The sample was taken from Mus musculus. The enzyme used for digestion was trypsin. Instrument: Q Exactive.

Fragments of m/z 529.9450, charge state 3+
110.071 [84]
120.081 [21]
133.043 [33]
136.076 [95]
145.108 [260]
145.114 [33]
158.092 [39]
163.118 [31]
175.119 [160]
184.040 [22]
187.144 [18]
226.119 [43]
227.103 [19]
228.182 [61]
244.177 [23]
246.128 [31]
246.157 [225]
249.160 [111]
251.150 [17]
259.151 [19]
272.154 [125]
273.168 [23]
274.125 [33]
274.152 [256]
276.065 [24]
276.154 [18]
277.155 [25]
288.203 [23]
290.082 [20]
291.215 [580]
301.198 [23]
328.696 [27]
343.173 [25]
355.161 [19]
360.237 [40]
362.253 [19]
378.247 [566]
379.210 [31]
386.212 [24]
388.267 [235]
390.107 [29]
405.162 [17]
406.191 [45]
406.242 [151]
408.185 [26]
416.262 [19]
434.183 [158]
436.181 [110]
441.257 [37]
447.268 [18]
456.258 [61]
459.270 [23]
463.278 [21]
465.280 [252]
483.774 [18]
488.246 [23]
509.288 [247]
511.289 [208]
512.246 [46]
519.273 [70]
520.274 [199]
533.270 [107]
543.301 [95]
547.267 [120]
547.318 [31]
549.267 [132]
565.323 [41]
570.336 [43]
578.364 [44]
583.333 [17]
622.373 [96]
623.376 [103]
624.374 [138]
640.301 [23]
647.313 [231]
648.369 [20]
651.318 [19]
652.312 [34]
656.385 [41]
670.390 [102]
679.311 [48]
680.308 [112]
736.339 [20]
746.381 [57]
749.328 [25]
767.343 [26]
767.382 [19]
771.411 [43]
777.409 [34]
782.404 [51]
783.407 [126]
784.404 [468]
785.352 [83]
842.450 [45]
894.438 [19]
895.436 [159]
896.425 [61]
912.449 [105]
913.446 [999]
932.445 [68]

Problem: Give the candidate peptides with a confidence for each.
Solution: (itraq4)-VSSDNVADLHDK(itraq4) - confident, 99%

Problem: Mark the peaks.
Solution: y1+ 291.215, y2+ 406.242, y3+ 543.301, y3++ 272.154, y4+ 656.385, y4++ 328.696, y5+ 771.411, y5++ 386.212, y6+ 842.450, b1+ 244.177, b4+ 533.270, b5+ 647.313, b6+ 746.381, b8+ 932.445, b11-H2O++ 640.301, imm H 110.071, tag ion 145.108

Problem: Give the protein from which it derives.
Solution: Proteasome subunit beta type-5 (Psmb5, O55234), residues 246 to 257.

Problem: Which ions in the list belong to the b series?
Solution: b1, b4, b5, b6 and b8.

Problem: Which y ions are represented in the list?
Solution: y1, y2, y3, y4, y5 and y6.

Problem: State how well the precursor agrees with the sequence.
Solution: The error is -0.8 ppm relative to the theoretical m/z of 529.9454.